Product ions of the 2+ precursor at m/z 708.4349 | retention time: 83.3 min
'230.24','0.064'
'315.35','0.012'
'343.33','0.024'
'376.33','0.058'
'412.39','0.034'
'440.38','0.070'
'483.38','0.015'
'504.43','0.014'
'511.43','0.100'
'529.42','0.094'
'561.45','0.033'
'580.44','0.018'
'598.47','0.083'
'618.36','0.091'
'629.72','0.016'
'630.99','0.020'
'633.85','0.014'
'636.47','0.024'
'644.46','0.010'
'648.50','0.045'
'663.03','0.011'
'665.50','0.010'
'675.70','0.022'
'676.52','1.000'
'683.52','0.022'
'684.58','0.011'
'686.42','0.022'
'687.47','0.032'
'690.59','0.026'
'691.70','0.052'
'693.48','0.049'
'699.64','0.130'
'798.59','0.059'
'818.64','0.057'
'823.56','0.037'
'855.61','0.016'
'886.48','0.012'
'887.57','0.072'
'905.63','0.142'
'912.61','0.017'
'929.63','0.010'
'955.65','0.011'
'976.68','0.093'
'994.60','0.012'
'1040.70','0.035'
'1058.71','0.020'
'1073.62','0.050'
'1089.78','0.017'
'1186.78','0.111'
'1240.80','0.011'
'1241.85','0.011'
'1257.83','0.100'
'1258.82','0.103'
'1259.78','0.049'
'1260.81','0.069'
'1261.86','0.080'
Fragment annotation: [(376.33, "y(1)"), (504.43, "y(2)"), (561.45, "y(3)"), (618.36, "y(4)"), (818.64, "y(6)"), (905.63, "y(7)"), (976.68, "y(8)"), (440.38, "b(2)"), (511.43, "b(3)"), (598.47, "b(4)"), (798.59, "b(6)"), (855.61, "b(7)"), (912.61, "b(8)"), (1040.70, "b(9)"), (687.47, "y(5)-18"), (887.57, "y(7)-18"), (580.44, "b(4)-18"), (693.48, "b(5)-18"), (412.39, "a(2)"), (483.38, "a(3)"), (683.52, "a(5)"), (699.64, "parent-18^2+")]
Leading candidate: [TMT6plex]-PLASLSGGQK[TMT6plex]
How sure: confident, 99%
Elemental formula: C57[13C]8H112N14[15N]2O18; Precursor mass error: +0.2 ppm; Matched intensity: 36%; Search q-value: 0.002; Protein: ATP-binding cassette sub-family F member 3 (ABCF3, Q9NUQ8); Protein's organism: Homo sapiens; Observed mass: 1414.855 Da; Residues whose order the peaks leave open: P1-L2, L5-S6

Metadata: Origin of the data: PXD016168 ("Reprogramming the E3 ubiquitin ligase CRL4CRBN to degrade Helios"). The sample was sourced from Homo sapiens. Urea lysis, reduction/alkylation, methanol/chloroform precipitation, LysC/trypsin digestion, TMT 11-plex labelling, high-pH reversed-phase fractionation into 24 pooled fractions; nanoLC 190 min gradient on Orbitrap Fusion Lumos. The sample: run type: fraction series; strain: Jurkat; material: cells; health: T-cell acute lymphoblastic leukemia cell line; time: 4 hours; tmt channels: vehicle (DMSO) x3, ALV1 1 µM, ALV2 1 µM; fraction: 19. The enzyme used for digestion was trypsin. Tandem mass spectra were obtained on Orbitrap Fusion Lumos by means of CID fragmentation. Fragment m/z values are accurate only to about 0.5.